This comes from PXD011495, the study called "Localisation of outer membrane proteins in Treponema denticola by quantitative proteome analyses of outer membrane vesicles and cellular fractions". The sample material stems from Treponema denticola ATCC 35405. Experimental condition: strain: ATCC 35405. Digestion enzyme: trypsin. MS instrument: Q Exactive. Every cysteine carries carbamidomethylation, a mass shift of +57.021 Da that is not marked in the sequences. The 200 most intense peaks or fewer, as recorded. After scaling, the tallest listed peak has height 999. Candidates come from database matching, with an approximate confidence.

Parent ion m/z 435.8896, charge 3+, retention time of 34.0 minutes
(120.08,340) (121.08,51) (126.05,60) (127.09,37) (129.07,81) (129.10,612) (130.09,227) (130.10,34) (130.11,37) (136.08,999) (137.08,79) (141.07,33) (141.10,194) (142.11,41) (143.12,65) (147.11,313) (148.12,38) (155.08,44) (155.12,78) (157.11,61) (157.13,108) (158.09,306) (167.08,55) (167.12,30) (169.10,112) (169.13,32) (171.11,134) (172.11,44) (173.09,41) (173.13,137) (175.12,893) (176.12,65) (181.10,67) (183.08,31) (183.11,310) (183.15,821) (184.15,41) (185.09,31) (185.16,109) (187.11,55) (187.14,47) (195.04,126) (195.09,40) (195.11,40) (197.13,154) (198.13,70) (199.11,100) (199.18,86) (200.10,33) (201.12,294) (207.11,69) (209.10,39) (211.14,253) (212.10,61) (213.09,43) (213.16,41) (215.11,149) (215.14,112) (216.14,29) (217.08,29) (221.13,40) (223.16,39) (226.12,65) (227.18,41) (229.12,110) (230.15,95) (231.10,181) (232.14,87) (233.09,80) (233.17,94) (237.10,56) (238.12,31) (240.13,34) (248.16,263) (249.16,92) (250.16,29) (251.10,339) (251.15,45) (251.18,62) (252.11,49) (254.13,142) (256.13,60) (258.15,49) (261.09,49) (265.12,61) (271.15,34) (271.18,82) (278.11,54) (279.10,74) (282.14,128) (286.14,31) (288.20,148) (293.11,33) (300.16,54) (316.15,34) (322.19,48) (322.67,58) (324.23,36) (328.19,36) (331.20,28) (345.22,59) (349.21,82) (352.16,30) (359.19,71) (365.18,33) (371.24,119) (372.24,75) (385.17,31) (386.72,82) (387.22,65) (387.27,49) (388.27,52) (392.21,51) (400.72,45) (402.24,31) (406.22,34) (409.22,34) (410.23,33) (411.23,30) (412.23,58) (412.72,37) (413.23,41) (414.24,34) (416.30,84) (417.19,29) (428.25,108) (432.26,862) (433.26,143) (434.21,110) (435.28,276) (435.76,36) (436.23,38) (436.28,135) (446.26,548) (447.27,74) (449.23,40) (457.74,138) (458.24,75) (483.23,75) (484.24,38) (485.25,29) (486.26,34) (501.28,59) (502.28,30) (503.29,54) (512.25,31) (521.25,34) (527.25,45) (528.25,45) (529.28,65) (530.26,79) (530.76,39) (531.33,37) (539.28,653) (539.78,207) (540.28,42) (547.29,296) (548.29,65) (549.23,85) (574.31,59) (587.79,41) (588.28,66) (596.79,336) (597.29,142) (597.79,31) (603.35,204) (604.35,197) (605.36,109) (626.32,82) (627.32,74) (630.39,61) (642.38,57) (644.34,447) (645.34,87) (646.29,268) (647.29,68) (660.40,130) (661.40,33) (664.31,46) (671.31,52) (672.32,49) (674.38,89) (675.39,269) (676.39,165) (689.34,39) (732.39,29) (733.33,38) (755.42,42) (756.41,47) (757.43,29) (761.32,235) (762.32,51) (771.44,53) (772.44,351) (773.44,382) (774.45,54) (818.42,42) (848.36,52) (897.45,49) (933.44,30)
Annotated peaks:
  175.12 y1
  232.14 y2
  345.22 y3
  432.26 y4
  644.34 y6
  322.67 y6^2
  400.72 y7^2
  457.74 y8^2
  539.28 y9^2
  596.79 y10^2
  229.12 b2
  157.11 y1-H2O
  158.09 y1-NH3
  215.11 y2-NH3
  328.19 y3-NH3
  414.24 y4-H2O
  530.26 y5-NH3
  626.32 y6-H2O
  627.32 y6-NH3
  392.21 y7-NH3^2
  897.45 y8-NH3
  449.23 y8-NH3^2
  587.79 y10-H2O^2
  588.28 y10-NH3^2
  201.12 a2
  240.13 internal SIG-H2O
  258.15 internal SIG
  316.15 internal DSI
  434.21 internal YNR
  483.23 internal NRPD
  136.08 Y immonium
  137.08 Y immonium 13C
  176.12 y1 13C
  433.26 y4 13C
  458.24 y8^2 13C
  539.78 y9^2 13C
  540.28 y9^2 13C2
  597.29 y10^2 13C
  597.79 y10^2 13C2
  645.34 y6 13C
Peptide: LDYNRPDSIGR - 0.99
PTMs: none
Theoretical neutral mass: 1304.6473 Da
Bonds covered: 9 of 10
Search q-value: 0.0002
Taxon: Treponema denticola
Measured neutral mass: 1304.647 Da
Residues the ladder does not order: P6-D7